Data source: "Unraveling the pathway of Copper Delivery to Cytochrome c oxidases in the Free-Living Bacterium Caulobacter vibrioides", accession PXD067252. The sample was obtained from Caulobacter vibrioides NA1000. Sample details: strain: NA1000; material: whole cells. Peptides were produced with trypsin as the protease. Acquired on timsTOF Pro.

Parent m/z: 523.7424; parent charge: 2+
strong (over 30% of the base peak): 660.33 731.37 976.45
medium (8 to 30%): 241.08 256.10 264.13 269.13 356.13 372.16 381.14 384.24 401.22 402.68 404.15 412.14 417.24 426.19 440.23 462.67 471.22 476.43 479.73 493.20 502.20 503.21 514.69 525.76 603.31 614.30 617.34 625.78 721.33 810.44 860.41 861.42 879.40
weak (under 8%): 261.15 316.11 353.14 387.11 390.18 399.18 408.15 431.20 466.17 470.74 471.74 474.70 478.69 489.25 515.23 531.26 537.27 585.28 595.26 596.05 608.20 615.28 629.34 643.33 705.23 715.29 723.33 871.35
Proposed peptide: GEEAGGEIER
How sure: confident, 99%
Protein: GntR-family transcriptional regulator (CCNA_01487, A0A0H3C875)
Protein positions: 6-15
Taxon: Caulobacter vibrioides
Residues the ladder does not order: G1-E2, G6-E7, I8-R10
Fragment matches: 316.11 is b3; 417.24 is y3; 515.23 is precursor-NH3(2+); 603.31 is y5; 660.33 is y6; 731.37 is y7; 860.41 is y8